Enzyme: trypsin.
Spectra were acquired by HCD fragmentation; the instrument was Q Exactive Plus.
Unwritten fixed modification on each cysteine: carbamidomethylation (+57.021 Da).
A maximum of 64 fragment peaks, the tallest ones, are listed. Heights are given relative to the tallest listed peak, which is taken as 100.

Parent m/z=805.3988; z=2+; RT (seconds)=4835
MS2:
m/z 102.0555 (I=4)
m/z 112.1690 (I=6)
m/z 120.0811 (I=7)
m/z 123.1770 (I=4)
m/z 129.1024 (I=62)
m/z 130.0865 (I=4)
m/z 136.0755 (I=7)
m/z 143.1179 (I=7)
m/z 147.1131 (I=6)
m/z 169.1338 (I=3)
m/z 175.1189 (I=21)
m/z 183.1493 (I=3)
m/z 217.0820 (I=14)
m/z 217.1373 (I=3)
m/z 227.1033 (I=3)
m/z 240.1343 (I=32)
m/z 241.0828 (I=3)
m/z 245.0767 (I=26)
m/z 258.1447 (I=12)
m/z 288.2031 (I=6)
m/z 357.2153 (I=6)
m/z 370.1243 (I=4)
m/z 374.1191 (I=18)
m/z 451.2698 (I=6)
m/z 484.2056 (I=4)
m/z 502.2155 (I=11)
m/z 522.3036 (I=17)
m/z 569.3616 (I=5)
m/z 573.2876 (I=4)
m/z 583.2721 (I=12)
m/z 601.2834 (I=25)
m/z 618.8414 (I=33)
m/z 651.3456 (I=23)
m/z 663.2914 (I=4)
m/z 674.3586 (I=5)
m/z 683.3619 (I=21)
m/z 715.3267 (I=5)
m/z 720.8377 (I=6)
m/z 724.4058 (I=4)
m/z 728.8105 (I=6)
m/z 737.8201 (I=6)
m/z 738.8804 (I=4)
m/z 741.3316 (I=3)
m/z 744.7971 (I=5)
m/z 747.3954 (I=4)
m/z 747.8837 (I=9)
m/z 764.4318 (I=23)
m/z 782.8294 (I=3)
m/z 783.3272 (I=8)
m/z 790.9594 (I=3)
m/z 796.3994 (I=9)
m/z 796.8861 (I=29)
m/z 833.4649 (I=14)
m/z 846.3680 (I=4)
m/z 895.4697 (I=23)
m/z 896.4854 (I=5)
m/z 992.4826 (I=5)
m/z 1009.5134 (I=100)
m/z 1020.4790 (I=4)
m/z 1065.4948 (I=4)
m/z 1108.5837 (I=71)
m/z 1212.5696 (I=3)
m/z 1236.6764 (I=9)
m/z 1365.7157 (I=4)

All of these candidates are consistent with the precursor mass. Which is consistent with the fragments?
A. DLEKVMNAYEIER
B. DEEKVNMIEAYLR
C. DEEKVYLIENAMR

Best fit: B
Number of matched b and y ions: 2 for A, 20 for B and 12 for C.

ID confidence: 99%
Peak labels:
175.1189 y1
288.2031 y2
451.2698 y3
522.3036 y4
651.3456 y5
764.4318 y6
895.4697 y7
1009.5134 y8
1108.5837 y9
1236.6764 y10
618.8414 y10 2+
1365.7157 y11
683.3619 y11 2+
747.8837 y12 2+
245.0767 b2
374.1191 b3
502.2155 b4
601.2834 b5
715.3267 b6
846.3680 b7
992.4826 y8-NH3
674.3586 y11-H2O 2+
738.8804 y12-H2O 2+
484.2056 b4-H2O
583.2721 b5-H2O
217.0820 a2
573.2876 a5
796.3994 p-H2O 2+
796.8861 p-NH3 2+
240.1343 internal-EK-H2O
258.1447 internal-EK
357.2153 internal-EKV
102.0555 imm(E)
136.0755 imm(Y)